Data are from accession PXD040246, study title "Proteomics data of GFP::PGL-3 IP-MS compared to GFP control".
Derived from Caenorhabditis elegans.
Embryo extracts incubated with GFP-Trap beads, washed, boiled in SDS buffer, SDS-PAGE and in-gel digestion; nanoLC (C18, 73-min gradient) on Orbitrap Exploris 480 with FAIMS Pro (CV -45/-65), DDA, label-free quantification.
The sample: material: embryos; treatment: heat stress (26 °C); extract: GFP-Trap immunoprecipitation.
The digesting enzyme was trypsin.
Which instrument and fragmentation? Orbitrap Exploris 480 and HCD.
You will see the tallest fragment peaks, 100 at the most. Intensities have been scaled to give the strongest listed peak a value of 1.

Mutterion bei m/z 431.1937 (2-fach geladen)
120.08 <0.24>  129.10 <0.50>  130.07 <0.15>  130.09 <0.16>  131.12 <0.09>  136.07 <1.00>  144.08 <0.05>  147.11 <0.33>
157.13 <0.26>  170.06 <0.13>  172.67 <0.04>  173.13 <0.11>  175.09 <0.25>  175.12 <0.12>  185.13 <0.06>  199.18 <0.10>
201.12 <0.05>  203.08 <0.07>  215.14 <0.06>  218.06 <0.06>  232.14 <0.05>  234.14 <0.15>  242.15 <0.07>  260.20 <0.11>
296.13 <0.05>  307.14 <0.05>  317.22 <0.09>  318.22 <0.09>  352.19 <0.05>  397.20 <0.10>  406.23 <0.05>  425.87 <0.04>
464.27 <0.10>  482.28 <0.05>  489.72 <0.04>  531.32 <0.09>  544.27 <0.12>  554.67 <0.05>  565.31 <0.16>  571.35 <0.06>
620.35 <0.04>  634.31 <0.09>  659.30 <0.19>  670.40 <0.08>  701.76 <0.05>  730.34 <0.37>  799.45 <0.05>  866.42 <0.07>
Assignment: MADFYSK
Probability: 99%
Alternative assignments: none
Modifications: none | Calculated monoisotopic mass: 860.3738 Da | Error: -1.2 ppm | Bonds covered: 6 of 6 | Source protein: Cytochrome-b5 reductase (CELE_Y52B11A.3, A0A7R9SUJ3) | Protein positions: 454-460 | Organism: Caenorhabditis elegans | Residues the ladder does not order: none
Explained peaks: {"120.08": "immonium F", "129.10": "y1-H2O", "130.09": "y1-NH3", "136.07": "immonium Y", "147.11": "y1", "175.09": "a2", "203.08": "b2", "234.14": "y2", "397.20": "y3", "544.27": "y4", "659.30": "y5", "730.34": "y6"}